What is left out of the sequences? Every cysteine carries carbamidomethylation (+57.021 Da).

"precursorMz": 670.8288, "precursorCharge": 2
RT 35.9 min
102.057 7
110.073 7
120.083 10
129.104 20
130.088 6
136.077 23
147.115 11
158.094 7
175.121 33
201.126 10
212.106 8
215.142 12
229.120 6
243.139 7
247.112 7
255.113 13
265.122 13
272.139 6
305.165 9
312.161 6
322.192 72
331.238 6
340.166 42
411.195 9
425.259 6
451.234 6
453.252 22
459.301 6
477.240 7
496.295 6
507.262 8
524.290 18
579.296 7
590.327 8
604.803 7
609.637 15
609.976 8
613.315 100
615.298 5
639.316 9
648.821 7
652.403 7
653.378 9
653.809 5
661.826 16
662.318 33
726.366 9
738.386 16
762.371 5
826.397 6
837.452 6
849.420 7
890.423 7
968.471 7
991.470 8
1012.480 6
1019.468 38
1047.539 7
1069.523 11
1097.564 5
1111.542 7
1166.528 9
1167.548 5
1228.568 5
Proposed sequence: DRTNQFQEFR
Match confidence: almost certain
Could also be: none close
Modifications: none | Molecular formula: C57H85N19O19 | Precursor mass error: +12.0 ppm | Matched intensity: 51% | Bonds covered: 8 of 9 | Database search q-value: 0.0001 | Source protein: Daptomycin-sensing surface protein LiaX (liaX, A0AAW9JQL8) | Protein positions: 494-503 | Species: Carnobacterium maltaromaticum | Measured neutral mass: 1339.643 Da
Matched peaks: y9++ at 613.315 | y2+ at 322.192 | b8+ at 1019.468 | y1+ at 175.121 | precursor-NH3++ at 662.318 | precursor-H2O++ at 661.826 | b2-NH3+ at 255.113 | y8+ at 1069.523 | F immonium at 120.083 | y2-NH3+ at 305.165 | b9+ at 1166.528 | y5+ at 726.366 | a8+ at 991.470 | y9-NH3++ at 604.803 | y1-NH3+ at 158.094 | E immonium at 102.057 | b7+ at 890.423 | y7+ at 968.471 | y4+ at 579.296 | b2+ at 272.139 | y3+ at 451.234 | b5+ at 615.298

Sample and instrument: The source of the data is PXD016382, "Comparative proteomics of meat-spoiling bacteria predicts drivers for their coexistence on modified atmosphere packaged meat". The protease used was trypsin. The spectra come from Q Exactive HF-X, and fragmentation was by HCD.